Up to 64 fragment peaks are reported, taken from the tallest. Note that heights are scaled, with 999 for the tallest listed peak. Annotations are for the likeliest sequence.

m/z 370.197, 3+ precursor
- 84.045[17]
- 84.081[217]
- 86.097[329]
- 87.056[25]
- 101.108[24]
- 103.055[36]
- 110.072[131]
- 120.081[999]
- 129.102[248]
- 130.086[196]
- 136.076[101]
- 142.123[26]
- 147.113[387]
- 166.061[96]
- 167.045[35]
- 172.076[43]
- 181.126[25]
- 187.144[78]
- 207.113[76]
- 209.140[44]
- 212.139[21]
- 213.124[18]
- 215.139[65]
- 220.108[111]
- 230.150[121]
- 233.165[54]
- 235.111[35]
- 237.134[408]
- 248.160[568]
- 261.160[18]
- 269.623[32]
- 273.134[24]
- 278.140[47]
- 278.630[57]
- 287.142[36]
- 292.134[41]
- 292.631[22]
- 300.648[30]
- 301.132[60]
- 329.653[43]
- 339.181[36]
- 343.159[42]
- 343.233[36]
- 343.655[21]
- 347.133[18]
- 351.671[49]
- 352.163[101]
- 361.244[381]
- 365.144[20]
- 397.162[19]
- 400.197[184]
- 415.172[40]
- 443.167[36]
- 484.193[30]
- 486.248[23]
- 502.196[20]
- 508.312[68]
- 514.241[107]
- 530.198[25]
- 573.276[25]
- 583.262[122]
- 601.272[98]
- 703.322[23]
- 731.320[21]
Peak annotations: 147.113 -> y1; 248.160 -> y2; 361.244 -> y3; 181.126 -> y3 2+; 508.312 -> y4; 237.134 -> b2; 400.197 -> b3; 514.241 -> b4; 601.272 -> b5; 129.102 -> y1-H2O; 130.086 -> y1-NH3; 230.150 -> y2-H2O; 343.233 -> y3-H2O; 583.262 -> b5-H2O; 292.134 -> b5-H2O 2+; 731.320 -> b6-NH3; 209.140 -> a2; 486.248 -> a4; 573.276 -> a5; 187.144 -> int IT-CO; 215.139 -> int IT; 233.165 -> int FI-CO; 261.160 -> int FI; 347.133 -> int YNS-H2O; 365.144 -> int YNS; 415.172 -> int HYN; 84.081 -> immonium K-NH3; 86.097 -> immonium L/I; 87.056 -> immonium N; 101.108 -> immonium K; 110.072 -> immonium H; 120.081 -> immonium F; 136.076 -> immonium Y
Interpretation: VHYNSFITK
Chance of being right: 0.99
PTMs: none | Formula: C52H77N13O14 | Bonds covered: 7 of 8 | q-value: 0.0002 | From protein: Uncharacterized protein (PBR_1712, D8DV96) | Protein's organism: Segatella baroniae | Order not fixed by the main ion series: V1-H2

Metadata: Sample from Segatella baroniae B14. Protein extraction, SDS-PAGE, in-gel tryptic digest, STAGE tips; nano-LC (C18, 110 min gradient) on Q Exactive HF-X, label-free quantification with MaxQuant. Sample details: strain: B14; material: cells; medium: M2-B. The digestion used trypsin. Fragmentation was carried out by HCD.